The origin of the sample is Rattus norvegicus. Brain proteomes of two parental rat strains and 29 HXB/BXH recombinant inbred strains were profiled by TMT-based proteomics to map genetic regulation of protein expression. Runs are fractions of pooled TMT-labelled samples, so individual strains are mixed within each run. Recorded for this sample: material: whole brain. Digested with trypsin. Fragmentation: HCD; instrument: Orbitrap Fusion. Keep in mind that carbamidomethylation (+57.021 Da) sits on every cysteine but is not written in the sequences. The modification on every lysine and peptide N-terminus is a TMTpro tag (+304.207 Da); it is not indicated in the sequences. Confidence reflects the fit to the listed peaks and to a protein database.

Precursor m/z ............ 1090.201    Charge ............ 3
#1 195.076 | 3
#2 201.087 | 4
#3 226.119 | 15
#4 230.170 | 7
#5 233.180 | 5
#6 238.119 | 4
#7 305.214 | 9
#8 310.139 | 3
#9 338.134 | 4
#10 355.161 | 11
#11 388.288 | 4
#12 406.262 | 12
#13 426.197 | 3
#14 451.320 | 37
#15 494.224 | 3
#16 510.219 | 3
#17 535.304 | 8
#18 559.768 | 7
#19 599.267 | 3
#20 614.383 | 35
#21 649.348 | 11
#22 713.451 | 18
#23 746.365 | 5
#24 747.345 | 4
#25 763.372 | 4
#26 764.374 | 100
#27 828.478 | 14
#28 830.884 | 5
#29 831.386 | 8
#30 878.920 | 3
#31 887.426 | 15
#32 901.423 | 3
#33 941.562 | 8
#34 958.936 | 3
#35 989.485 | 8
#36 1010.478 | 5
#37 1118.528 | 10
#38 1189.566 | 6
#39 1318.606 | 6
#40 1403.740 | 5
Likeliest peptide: TENDPQEAESEM[+15.9949]ALDAEFLDVYK
Confidence: highly likely, 90%
PTMs: oxidation on M12; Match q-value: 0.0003; Source protein: Rab-like protein 6 (Rabl6, A6JT87); Taxon: Rattus norvegicus; Residues whose order the peaks leave open: P5-Q6, S10-L14, D15-F18
Interpreted peaks:
#1 195.076 | 3 ?
#2 201.087 | 4 internal-EA
#3 226.119 | 15 internal-PQ
#4 230.170 | 7 ?
#5 233.180 | 5 ?
#6 238.119 | 4 ?
#7 305.214 | 9 intact tag
#8 310.139 | 3 ?
#9 338.134 | 4 ?
#10 355.161 | 11 internal-PQE
#11 388.288 | 4 ?
#12 406.262 | 12 b1
#13 426.197 | 3 internal-PQEA
#14 451.320 | 37 y1
#15 494.224 | 3 ?
#16 510.219 | 3 ?
#17 535.304 | 8 b2
#18 559.768 | 7 ?
#19 599.267 | 3 ?
#20 614.383 | 35 y2
#21 649.348 | 11 b3
#22 713.451 | 18 y3
#23 746.365 | 5 b4-18
#24 747.345 | 4 b4-17
#25 763.372 | 4 ?
#26 764.374 | 100 b4
#27 828.478 | 14 y4
#28 830.884 | 5 ?
#29 831.386 | 8 ?
#30 878.920 | 3 ?
#31 887.426 | 15 ?
#32 901.423 | 3 ?
#33 941.562 | 8 y5
#34 958.936 | 3 ?
#35 989.485 | 8 b6
#36 1010.478 | 5 ?
#37 1118.528 | 10 b7
#38 1189.566 | 6 b8
#39 1318.606 | 6 b9
#40 1403.740 | 5 y9